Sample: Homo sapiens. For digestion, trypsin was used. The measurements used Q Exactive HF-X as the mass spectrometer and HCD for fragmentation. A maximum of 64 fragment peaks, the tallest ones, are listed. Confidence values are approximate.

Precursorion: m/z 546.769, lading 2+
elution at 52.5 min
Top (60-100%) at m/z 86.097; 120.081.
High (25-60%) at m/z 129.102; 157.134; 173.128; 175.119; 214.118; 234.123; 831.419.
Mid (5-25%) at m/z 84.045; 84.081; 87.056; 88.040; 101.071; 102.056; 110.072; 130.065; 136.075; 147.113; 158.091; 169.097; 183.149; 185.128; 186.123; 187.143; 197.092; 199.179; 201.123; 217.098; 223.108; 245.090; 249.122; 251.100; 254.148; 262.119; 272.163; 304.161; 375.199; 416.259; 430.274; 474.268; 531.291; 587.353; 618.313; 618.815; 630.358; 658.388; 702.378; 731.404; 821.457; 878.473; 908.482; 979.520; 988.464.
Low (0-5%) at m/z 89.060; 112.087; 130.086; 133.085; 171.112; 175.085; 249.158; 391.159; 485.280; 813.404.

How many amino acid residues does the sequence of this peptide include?
The peptide has 9 residues.

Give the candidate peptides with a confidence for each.
NFEDIVAER
Probability correct: 99%

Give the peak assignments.
84.045	E-18 immonium
86.097	L/I immonium
87.056	a_1
88.040	D immonium
102.056	E immonium
112.087	R-17 immonium
120.081	F immonium
158.091	y_1-17
171.112	VA internal
175.119	y_1
234.123	a_2
245.090	b_2-17
262.119	b_2
304.161	y_2
375.199	y_3
391.159	b_3
474.268	y_4
587.353	y_5
702.378	y_6
813.404	y_7-18
831.419	y_7
Likely interfering peptide: VNFTVDQIR/2 at m/z 546.30, with b_2 214.118, y_3 416.259, y_4 531.291, y_5 630.358, y_6 731.404, y_7 878.473